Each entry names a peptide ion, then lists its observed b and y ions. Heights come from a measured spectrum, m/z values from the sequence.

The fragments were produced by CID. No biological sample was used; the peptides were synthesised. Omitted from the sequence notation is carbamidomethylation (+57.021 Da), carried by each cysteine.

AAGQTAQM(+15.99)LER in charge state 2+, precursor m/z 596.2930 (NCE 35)
peak 864.424 1.000 y_7
peak 763.377 0.739 y_6
peak 692.340 0.709 y_5
peak 525.256 0.693 y_9++
peak 564.281 0.544 y_4
peak 1017.467 0.253 b_10
peak 304.162 0.219 y_2
peak 417.246 0.212 y_3
peak 328.162 0.193 b_4
peak 500.246 0.175 b_6
peak 429.209 0.167 b_5
peak 888.424 0.164 b_9
peak 775.340 0.114 b_8
peak 496.745 0.103 y_8++
peak 175.119 0.081 y_1
peak 628.305 0.080 b_7
peak 560.774 0.074 y_10++
peak 1049.504 0.072 y_9
peak 432.716 0.038 y_7++
peak 992.483 0.021 y_8
peak 200.103 0.018 b_3
peak 382.192 0.009 y_6++
peak 346.673 0.007 y_5++

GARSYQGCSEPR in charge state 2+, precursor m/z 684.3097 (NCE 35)
peak 1096.448 1.000 b_10
peak 272.172 0.554 y_2
peak 1083.452 0.114 y_9
peak 705.298 0.103 y_6
peak 996.420 0.055 y_8
peak 833.357 0.054 y_7
peak 663.321 0.050 b_6
peak 967.405 0.046 b_9
peak 1193.500 0.039 b_11
peak 880.373 0.028 b_8
peak 620.280 0.028 y_10++
peak 285.167 0.028 b_3
peak 648.277 0.027 y_5
peak 488.246 0.019 y_4
peak 535.262 0.017 b_5
peak 720.342 0.015 b_7
peak 372.199 0.011 b_4
peak 597.254 0.008 b_11++
peak 401.214 0.007 y_3
peak 542.230 0.005 y_9++
peak 360.675 0.003 b_7++
peak 484.206 0.003 b_9++
peak 548.727 0.003 b_10++
peak 417.182 0.002 y_7++
peak 332.164 0.002 b_6++
peak 440.690 0.001 b_8++

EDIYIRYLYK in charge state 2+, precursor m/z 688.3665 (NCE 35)
peak 566.332 1.000 y_8++
peak 1066.557 0.281 b_8
peak 1229.620 0.207 b_9
peak 1018.572 0.147 y_7
peak 623.845 0.140 y_9++
peak 855.509 0.124 y_6
peak 742.425 0.115 y_5
peak 310.176 0.114 y_2
peak 509.790 0.067 y_7++
peak 953.473 0.054 b_7
peak 790.409 0.049 b_6
peak 586.324 0.046 y_4
peak 358.161 0.033 b_3
peak 245.077 0.031 b_2
peak 615.314 0.017 b_9++
peak 1131.656 0.017 y_8
peak 521.224 0.016 b_4
peak 423.260 0.013 y_3
peak 634.308 0.009 b_5
peak 477.240 0.007 b_7++
peak 428.258 0.006 y_6++
peak 533.782 0.005 b_8++
peak 1246.683 0.004 y_9

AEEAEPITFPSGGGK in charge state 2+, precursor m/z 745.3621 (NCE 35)
peak 960.515 1.000 y_10
peak 530.209 0.317 b_5
peak 502.262 0.247 y_6
peak 988.462 0.138 b_9
peak 649.330 0.104 y_7
peak 1089.557 0.087 y_11
peak 841.394 0.083 b_8
peak 330.130 0.072 b_3
peak 645.322 0.055 y_13++
peak 401.167 0.052 b_4
peak 1160.595 0.048 y_12
peak 863.462 0.017 y_9
peak 480.761 0.013 y_10++
peak 750.378 0.013 y_8
peak 1289.637 0.013 y_13
peak 405.209 0.009 y_5
peak 545.282 0.008 y_11++
peak 627.262 0.007 b_6
peak 318.177 0.006 y_4
peak 1343.611 0.005 b_14
peak 1229.568 0.005 b_12
peak 1172.547 0.004 b_11
peak 709.844 0.004 y_14++
peak 1286.590 0.003 b_13
peak 1085.515 0.003 b_10
peak 580.801 0.002 y_12++
peak 261.156 0.001 y_3
peak 432.235 0.001 y_9++
peak 375.693 0.001 y_8++
peak 740.346 0.001 b_7
peak 325.169 0.001 y_7++

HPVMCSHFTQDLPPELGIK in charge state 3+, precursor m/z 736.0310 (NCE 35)
peak 753.451 1.000 y_7
peak 727.321 0.608 b_12++
peak 1035.013 0.462 y_18++
peak 986.487 0.378 y_17++
peak 670.779 0.340 b_11++
peak 866.535 0.296 y_8
peak 981.562 0.194 y_9
peak 936.953 0.142 y_16++
peak 498.713 0.136 b_8++
peak 430.302 0.130 y_4
peak 1210.668 0.124 y_11
peak 679.372 0.120 y_12++
peak 973.948 0.117 b_17++
peak 377.229 0.112 y_7++
peak 1109.620 0.111 y_10
peak 1030.490 0.102 b_18++
peak 235.119 0.099 b_2
peak 549.236 0.095 b_9++
peak 613.266 0.090 b_10++
peak 871.433 0.086 y_15++
peak 712.291 0.081 b_6
peak 849.349 0.073 b_7
peak 425.178 0.068 b_7++
peak 625.258 0.066 b_5
peak 888.895 0.064 b_15++
peak 656.398 0.059 y_6
peak 996.418 0.048 b_8
peak 317.218 0.035 y_3
peak 555.314 0.034 y_10++
peak 945.437 0.031 b_16++
peak 1453.635 0.030 b_12
peak 775.848 0.029 b_13++
peak 559.345 0.024 y_5
peak 791.417 0.022 y_14++
peak 1357.736 0.021 y_12
peak 747.901 0.019 y_13++
peak 465.228 0.019 b_4
peak 491.284 0.014 y_9++
peak 280.176 0.011 y_5++
peak 1097.466 0.010 b_9
peak 260.197 0.007 y_2
peak 1225.524 0.006 b_10
peak 313.133 0.006 b_5++
peak 334.187 0.004 b_3
peak 1494.795 0.004 y_13
peak 1340.551 0.003 b_11
peak 233.118 0.002 b_4++

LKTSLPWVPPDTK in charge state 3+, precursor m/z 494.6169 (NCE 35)
peak 557.293 1.000 y_5
peak 463.279 0.817 b_8++
peak 279.150 0.305 y_5++
peak 470.250 0.156 y_8++
peak 543.350 0.139 b_5
peak 925.551 0.131 b_8
peak 328.684 0.126 y_6++
peak 430.266 0.122 b_4
peak 413.745 0.107 b_7++
peak 656.361 0.102 y_6
peak 826.482 0.078 b_7
peak 248.160 0.076 y_2
peak 617.845 0.071 b_11++
peak 242.186 0.036 b_2
peak 460.240 0.035 y_4
peak 620.832 0.033 y_11++
peak 842.441 0.026 y_7
peak 320.705 0.020 b_6++
peak 640.403 0.018 b_6
peak 511.805 0.015 b_9++
peak 668.369 0.014 b_12++
peak 526.792 0.011 y_9++
peak 363.187 0.009 y_3
peak 560.332 0.007 b_10++
peak 272.179 0.007 b_5++
peak 570.308 0.007 y_10++
peak 421.724 0.006 y_7++
peak 147.113 0.003 y_1
peak 939.493 0.002 y_8
peak 182.097 0.001 y_3++
peak 172.121 0.001 b_3++

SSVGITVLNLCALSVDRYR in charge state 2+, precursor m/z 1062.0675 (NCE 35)
peak 494.283 1.000 y_3
peak 338.182 0.336 y_2
peak 925.501 0.253 y_16++
peak 1018.552 0.253 y_18++
peak 840.448 0.203 y_14++
peak 975.012 0.193 b_18++
peak 975.035 0.193 y_17++
peak 984.572 0.189 b_10
peak 979.532 0.170 y_8
peak 740.390 0.145 y_12++
peak 609.310 0.139 y_4
peak 1629.852 0.123 b_16
peak 795.411 0.093 y_6
peak 908.495 0.091 y_7
peak 1479.774 0.088 y_12
peak 708.379 0.087 y_5
peak 444.245 0.082 b_5
peak 893.480 0.077 b_17++
peak 626.827 0.075 y_10++
peak 1139.563 0.072 y_9
peak 331.161 0.072 b_4
peak 1785.953 0.067 b_17
peak 545.293 0.065 b_6
peak 757.445 0.058 b_8
peak 644.361 0.057 b_7
peak 1366.690 0.057 y_11
peak 1252.647 0.056 y_10
peak 1328.724 0.051 b_13
peak 1949.016 0.050 b_18
peak 1949.064 0.050 y_17
peak 871.488 0.049 b_9
peak 1215.640 0.046 b_12
peak 1144.603 0.043 b_11
peak 1415.756 0.033 b_14
peak 570.285 0.032 y_9++
peak 1514.825 0.017 b_15
peak 1578.842 0.012 y_13
peak 1849.995 0.005 y_16
peak 1792.974 0.005 y_15
peak 1679.890 0.003 y_14

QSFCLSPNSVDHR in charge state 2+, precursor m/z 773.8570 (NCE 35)
peak 824.401 1.000 y_7
peak 911.433 0.946 y_8
peak 312.178 0.516 y_2
peak 666.312 0.310 y_11++
peak 709.828 0.265 y_12++
peak 1024.517 0.225 y_9
peak 427.205 0.172 y_3
peak 1184.548 0.167 y_10
peak 592.777 0.152 y_10++
peak 727.348 0.136 y_6
peak 526.273 0.127 y_4
peak 613.305 0.126 y_5
peak 363.166 0.113 b_3
peak 1235.536 0.110 b_11
peak 723.313 0.106 b_6
peak 412.704 0.096 y_7++
peak 636.281 0.085 b_5
peak 1372.595 0.075 b_12
peak 1331.616 0.062 y_11
peak 456.220 0.051 y_8++
peak 686.801 0.047 b_12++
peak 364.178 0.041 y_6++
peak 523.197 0.037 b_4
peak 1120.509 0.036 b_10
peak 934.409 0.016 b_8
peak 820.366 0.014 b_7
peak 1418.648 0.013 y_12
peak 1021.441 0.010 b_9
peak 216.098 0.006 b_2

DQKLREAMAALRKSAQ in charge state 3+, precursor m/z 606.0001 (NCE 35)
peak 835.462 1.000 b_15++
peak 756.427 0.354 b_13++
peak 844.500 0.344 y_8
peak 786.954 0.306 y_14++
peak 588.314 0.296 y_11++
peak 773.463 0.237 y_7
peak 702.426 0.220 y_6
peak 589.342 0.210 y_5
peak 722.906 0.188 y_13++
peak 557.787 0.158 b_10++
peak 770.416 0.156 b_6
peak 666.364 0.130 y_12++
peak 244.093 0.128 b_2
peak 522.269 0.090 b_9++
peak 523.792 0.088 y_10++
peak 486.750 0.082 b_8++
peak 422.754 0.074 y_8++
peak 387.235 0.072 y_7++
peak 485.272 0.062 b_4
peak 433.241 0.053 y_4
peak 841.453 0.052 b_7
peak 488.274 0.051 y_9++
peak 421.230 0.048 b_7++
peak 641.373 0.046 b_5
peak 975.540 0.045 y_9
peak 972.493 0.037 b_8
peak 614.329 0.035 b_11++
peak 385.711 0.024 b_6++
peak 321.190 0.024 b_5++
peak 1043.530 0.022 b_9
peak 351.716 0.020 y_6++
peak 218.114 0.019 y_2
peak 372.188 0.017 b_3
peak 305.146 0.014 y_3
peak 1046.578 0.013 y_10
peak 295.174 0.013 y_5++
peak 1114.567 0.012 b_10
peak 243.140 0.011 b_4++
peak 217.124 0.011 y_4++
peak 1175.620 0.006 y_11
peak 1227.651 0.004 b_11
peak 1383.753 0.001 b_12
peak 1331.721 0.001 y_12

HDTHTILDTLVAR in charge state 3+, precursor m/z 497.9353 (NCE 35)
peak 787.467 1.000 y_7
peak 674.383 0.834 y_6
peak 353.169 0.700 b_6++
peak 467.225 0.642 b_8++
peak 409.711 0.525 b_7++
peak 458.309 0.465 y_4
peak 559.356 0.433 y_5
peak 296.627 0.428 b_5++
peak 345.224 0.373 y_3
peak 574.291 0.324 b_10++
peak 517.749 0.248 b_9++
peak 592.247 0.140 b_5
peak 677.870 0.108 y_12++
peak 246.104 0.104 b_4++
peak 246.156 0.104 y_2
peak 705.331 0.095 b_6
peak 900.551 0.090 y_8
peak 620.356 0.075 y_11++
peak 623.825 0.070 b_11++
peak 253.093 0.064 b_2
peak 354.141 0.035 b_3
peak 175.119 0.034 y_1
peak 659.344 0.028 b_12++
peak 450.779 0.026 y_8++
peak 818.416 0.023 b_7
peak 1001.599 0.018 y_9
peak 933.442 0.017 b_8
peak 229.658 0.015 y_4++
peak 394.237 0.010 y_7++
peak 1034.490 0.009 b_9
peak 280.182 0.008 y_5++
peak 337.695 0.008 y_6++
peak 569.833 0.007 y_10++
peak 173.116 0.001 y_3++
peak 501.303 0.001 y_9++

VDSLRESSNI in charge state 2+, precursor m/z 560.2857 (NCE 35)
peak 494.738 1.000 b_9++
peak 905.469 0.232 y_8
peak 874.427 0.202 b_8
peak 787.394 0.193 b_7
peak 988.469 0.122 b_9
peak 705.353 0.115 y_6
peak 571.320 0.115 b_5
peak 510.751 0.111 y_9++
peak 700.362 0.101 b_6
peak 246.145 0.099 y_2
peak 333.177 0.097 y_3
peak 453.238 0.087 y_8++
peak 215.103 0.085 b_2
peak 549.251 0.065 y_5
peak 420.209 0.064 y_4
peak 302.135 0.054 b_3
peak 818.437 0.052 y_7
peak 1020.496 0.037 y_9
peak 394.201 0.028 b_7++
peak 286.164 0.016 b_5++
peak 415.219 0.015 b_4
peak 437.717 0.011 b_8++
peak 353.180 0.011 y_6++

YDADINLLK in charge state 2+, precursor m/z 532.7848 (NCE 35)
peak 786.472 1.000 y_7
peak 279.098 0.440 b_2
peak 715.435 0.206 y_6
peak 901.499 0.203 y_8
peak 805.373 0.175 b_7
peak 600.408 0.152 y_5
peak 487.324 0.149 y_4
peak 465.162 0.084 b_4
peak 350.135 0.078 b_3
peak 578.246 0.065 b_5
peak 918.457 0.049 b_8
peak 260.197 0.048 y_2
peak 244.166 0.037 y_4++
peak 692.289 0.027 b_6
peak 373.281 0.025 y_3
peak 451.253 0.007 y_8++
peak 393.740 0.007 y_7++
peak 358.221 0.002 y_6++

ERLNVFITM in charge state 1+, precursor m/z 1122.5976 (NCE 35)
peak 993.555 1.000 y_8
peak 973.547 0.342 b_8
peak 759.415 0.173 b_6
peak 872.499 0.144 b_7
peak 513.278 0.079 b_4
peak 612.346 0.065 b_5
peak 724.370 0.058 y_6
peak 364.190 0.033 y_3
peak 837.454 0.028 y_7
peak 399.235 0.025 b_3
peak 511.258 0.017 y_4

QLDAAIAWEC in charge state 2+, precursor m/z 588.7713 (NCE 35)
peak 565.208 1.000 y_4
peak 612.335 0.852 b_6
peak 998.494 0.554 b_9
peak 869.452 0.300 b_8
peak 820.366 0.256 y_7
peak 179.048 0.244 y_1
peak 683.372 0.209 b_7
peak 494.170 0.198 y_3
peak 499.251 0.170 b_5
peak 308.091 0.110 y_2
peak 678.292 0.076 y_5
peak 357.177 0.022 b_3
peak 428.214 0.016 b_4
peak 749.329 0.015 y_6
peak 1048.477 0.015 y_9
peak 242.150 0.010 b_2
peak 935.393 0.010 y_8